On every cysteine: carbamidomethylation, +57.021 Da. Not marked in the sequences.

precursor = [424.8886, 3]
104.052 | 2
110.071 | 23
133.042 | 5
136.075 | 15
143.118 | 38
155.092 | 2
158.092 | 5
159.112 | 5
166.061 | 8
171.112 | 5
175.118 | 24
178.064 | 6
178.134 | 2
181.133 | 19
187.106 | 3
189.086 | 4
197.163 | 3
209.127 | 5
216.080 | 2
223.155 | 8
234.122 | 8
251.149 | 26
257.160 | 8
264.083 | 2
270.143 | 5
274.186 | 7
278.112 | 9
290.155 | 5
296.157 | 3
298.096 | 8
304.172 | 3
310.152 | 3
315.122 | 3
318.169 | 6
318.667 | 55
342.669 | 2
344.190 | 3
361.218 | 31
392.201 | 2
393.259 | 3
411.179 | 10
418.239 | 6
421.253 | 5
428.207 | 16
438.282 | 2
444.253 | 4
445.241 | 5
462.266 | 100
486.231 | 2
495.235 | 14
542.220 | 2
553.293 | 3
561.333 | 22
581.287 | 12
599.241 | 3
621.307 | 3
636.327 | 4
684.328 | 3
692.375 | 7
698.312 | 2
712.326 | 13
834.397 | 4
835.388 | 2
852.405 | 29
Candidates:
1. GLLHCMVTSVR (0.99)
Backbone bonds with an ion: 9 of 10; Precursor neutral mass: 1271.644 Da; Stretches of unproven order: G1-L2
Ions assigned:
  175.118 y(1) +R
  274.186 y(2) +V
  361.218 y(3) +S
  462.266 y(4) +T
  561.333 y(5) +V
  692.375 y(6) +M
  852.405 y(7) +C
  495.235 y(8)²⁺ +H
  171.112 b(2) +GL
  421.253 b(4) +LH
  581.287 b(5) +C
  712.326 b(6) +M
  158.092 y(1)-NH3
  257.160 y(2)-NH3
  344.190 y(3)-NH3
  444.253 y(4)-H2O
  445.241 y(4)-NH3
  834.397 y(7)-H2O
  486.231 y(8)-H2O²⁺
  143.118 a(2)
  393.259 a(4)
  553.293 a(5)
  684.328 a(6)
  159.112 internal SV-CO
  187.106 internal SV
  189.086 internal TS
  223.155 internal LH-CO
  251.149 internal LH
  298.096 internal HC
  411.179 internal LHC
  542.220 internal LHCM
  104.052 imm. M
  110.071 imm. H
  133.042 imm. C(cam)

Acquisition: Sample conditions: run type: standard. The technique used to fragment the peptides was HCD. The sample consists of synthetic peptides.